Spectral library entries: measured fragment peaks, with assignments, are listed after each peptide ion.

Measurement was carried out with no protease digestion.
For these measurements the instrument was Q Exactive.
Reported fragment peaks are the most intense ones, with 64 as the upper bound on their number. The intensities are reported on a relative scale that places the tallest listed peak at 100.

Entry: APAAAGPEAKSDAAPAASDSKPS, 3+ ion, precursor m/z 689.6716
141.102	35	a2
169.097	72	b2
203.103	86	y2
216.134	15	KS internal
240.134	100	b3
283.177	13	a4
311.172	40	b4
327.167	12	PAAS internal
331.199	8	y3
354.214	9	a5
382.209	26	b5
418.228	9	y4
430.212	60	y9^2+
442.193	29	PAASD internal
497.233	10	?
513.267	10	PEAKS internal
529.227	9	PAASDS internal
639.307	9	?
657.321	72	y14-H2O^2+
691.330	10	y7
736.362	27	b9
756.359	10	?
762.361	15	y8
815.397	10	?
827.388	15	?
859.417	66	y9
898.426	32	?
930.457	14	y10
949.954	13	y21^2+
1066.512	15	b12
1137.554	37	b13
1208.588	30	b14
Confidence: 99%

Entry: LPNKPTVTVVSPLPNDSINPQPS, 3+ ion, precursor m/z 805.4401
167.082	3	?
183.150	6	a2
185.092	5	y2-H2O
187.108	2	VS internal
198.124	3	PQ-CO internal
201.124	5	TV internal
203.103	100	y2
209.092	2	?
211.144	2	b2
212.103	17	PN internal
226.118	36	PQ internal
280.166	2	PTV-H2O internal
298.176	2	PTV internal
323.136	2	?
327.130	19	PND internal
340.162	7	NPQ internal
340.198	8	PNK internal
396.152	10	?
399.226	2	PTVT internal
411.187	5	y4-NH3
414.162	12	PNDS internal
417.247	2	b8-H2O^2+
428.215	8	y4
453.283	5	b4
466.783	2	b9-H2O^2+
475.789	2	b9^2+
509.235	6	?
527.247	5	PNDSI internal
536.765	2	?
537.265	6	PLPND internal
597.361	2	PTVTVV internal
617.864	2	?
621.810	2	?
623.279	2	?
624.260	9	?
629.819	2	?
630.321	6	?
637.366	5	PNKPTV internal
641.289	27	PNDSIN internal
679.350	3	?
730.389	2	?
738.417	2	?
750.450	7	b7
833.488	5	b8-H2O
837.483	2	?
849.373	2	?
851.426	8	?
851.503	5	b8
866.398	10	?
878.442	5	?
936.551	5	?
938.456	7	?
950.567	17	b9
994.554	2	?
1023.588	3	?
1049.637	19	b10
1068.494	7	y10
1077.541	2	?
1118.656	6	b11-H2O
1136.673	14	b11
1163.568	2	y11-H2O
1233.723	5	b12
1333.610	2	?
1346.807	20	b13
Confidence: 99%